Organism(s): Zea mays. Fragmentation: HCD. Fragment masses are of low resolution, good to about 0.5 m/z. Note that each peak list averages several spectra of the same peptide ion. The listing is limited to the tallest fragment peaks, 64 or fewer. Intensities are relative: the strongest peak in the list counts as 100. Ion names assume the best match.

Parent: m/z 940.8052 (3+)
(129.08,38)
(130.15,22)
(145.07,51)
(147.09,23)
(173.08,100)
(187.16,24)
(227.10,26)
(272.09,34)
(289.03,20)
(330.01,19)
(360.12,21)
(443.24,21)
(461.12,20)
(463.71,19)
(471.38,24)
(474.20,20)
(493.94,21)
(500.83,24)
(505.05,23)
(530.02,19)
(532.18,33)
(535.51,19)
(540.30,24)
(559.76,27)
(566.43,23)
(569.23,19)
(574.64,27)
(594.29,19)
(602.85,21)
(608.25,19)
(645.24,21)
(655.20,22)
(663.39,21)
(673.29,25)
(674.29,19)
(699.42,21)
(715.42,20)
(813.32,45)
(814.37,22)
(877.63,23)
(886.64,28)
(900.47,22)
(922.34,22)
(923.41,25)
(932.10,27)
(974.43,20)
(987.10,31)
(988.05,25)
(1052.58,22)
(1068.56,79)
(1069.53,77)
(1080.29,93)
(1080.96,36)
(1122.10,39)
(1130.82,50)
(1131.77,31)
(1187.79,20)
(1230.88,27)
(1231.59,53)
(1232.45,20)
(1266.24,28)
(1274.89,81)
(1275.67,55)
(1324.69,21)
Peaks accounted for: y1 (147.09), y3 (289.03), y4 (360.12), y5 (461.12), y6 (532.18), y10 (900.47), y12 (1068.56), y18^2+ (886.64), y20^2+ (987.10), y22^2+ (1080.29), y23^2+ (1130.82), y25^2+ (1231.59), y26^2+ (1274.89), y27^2+ (1324.69), b2 (173.08), b3 (272.09), y1-H2O (129.08), y5-H2O (443.24), a2 (145.07), y7 or b7-NH3 (645.24), y15^2+ or y8-NH3 (699.42)
ID: TAVSSN[Deamidated]TGENSFNLNSKPASPAIATAAAK
P(correct): 65%
Could also be: TAVSSNTGEN[Deamidated]SFNLNSKPASPAIATAAAK (15%); TAVSSNTGENSFN[Deamidated]LNSKPASPAIATAAAK (10%); TAVSSNTGENSFNLN[Deamidated]SKPASPAIATAAAK (5%)
These differ only in where the modification sits.